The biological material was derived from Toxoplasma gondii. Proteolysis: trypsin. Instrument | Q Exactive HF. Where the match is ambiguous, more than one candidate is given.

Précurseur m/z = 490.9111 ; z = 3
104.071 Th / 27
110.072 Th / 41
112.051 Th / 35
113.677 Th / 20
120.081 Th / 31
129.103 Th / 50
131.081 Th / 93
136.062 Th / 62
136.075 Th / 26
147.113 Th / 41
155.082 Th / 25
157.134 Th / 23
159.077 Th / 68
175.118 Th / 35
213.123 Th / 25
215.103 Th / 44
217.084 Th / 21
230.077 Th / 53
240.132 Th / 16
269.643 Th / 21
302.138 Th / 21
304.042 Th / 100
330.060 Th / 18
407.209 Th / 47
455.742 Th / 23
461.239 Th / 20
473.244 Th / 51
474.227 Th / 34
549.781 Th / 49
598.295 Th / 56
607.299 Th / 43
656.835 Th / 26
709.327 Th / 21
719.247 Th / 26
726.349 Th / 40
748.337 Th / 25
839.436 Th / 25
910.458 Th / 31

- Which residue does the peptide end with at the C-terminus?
  The residue is lysine (K).

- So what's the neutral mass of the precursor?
  1469.711 Da, found by subtracting 1.00728 from the m/z and multiplying the difference by 3.

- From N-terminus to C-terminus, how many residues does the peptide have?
  It has 15 residues.

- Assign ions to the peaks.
  147.113	y(1)
461.239	y(5)
598.295	y(6)
726.349	y(7)
839.436	y(8)
910.458	y(9)
455.742	y(9)++
549.781	y(11)++
607.299	y(12)++
656.835	y(13)++
159.077	b(2)
474.227	b(5)
129.103	y(1)-H2O
709.327	y(7)-NH3
240.132	b(3)-H2O
131.081	a(2)
215.103	internal-VD
217.084	internal-DT
110.072	imm(H)

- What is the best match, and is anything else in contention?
  SAVDTSALQHEGGAK
Assignment confidence: very high, 99%

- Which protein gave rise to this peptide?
  60S ribosomal protein L7-B, putative (TGME49_250730, A0A125YXK1), residues 7 to 21.

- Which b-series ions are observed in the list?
  b2 and b5.